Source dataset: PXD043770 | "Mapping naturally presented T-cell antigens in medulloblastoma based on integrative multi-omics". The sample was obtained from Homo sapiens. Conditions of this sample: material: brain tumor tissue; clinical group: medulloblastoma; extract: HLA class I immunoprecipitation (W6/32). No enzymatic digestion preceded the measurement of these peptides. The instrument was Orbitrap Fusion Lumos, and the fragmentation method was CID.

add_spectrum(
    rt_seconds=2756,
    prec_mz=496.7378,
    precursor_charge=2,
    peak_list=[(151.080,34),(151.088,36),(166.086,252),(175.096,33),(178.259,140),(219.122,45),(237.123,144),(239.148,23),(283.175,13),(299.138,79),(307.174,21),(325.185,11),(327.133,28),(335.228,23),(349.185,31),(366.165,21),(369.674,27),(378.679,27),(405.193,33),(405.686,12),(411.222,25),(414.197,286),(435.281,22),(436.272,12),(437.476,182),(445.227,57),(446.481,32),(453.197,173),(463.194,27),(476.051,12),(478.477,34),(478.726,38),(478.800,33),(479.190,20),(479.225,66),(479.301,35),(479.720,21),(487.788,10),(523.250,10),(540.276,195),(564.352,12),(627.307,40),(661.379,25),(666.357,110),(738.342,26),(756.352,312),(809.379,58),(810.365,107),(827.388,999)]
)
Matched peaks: y1 (166.086); y2 (237.123); y3 (366.165); y4 (453.197); b5-NH3 (523.250); b5 (540.276); b6 (627.307); b7-H2O (738.342); b7 (756.352); b8-H2O (809.379); b8-NH3 (810.365); b8 (827.388)
Call: QPTNVSEAF - confident
Modified residues: none; Formula: C43H65N11O16; Theoretical neutral mass: 991.4611 Da; Explained intensity: 58%; Cleavages seen: 4 of 8; Source protein: Zinc finger and BTB domain-containing protein 34 (ZBTB34, Q8NCN2); Neutral mass: 991.461 Da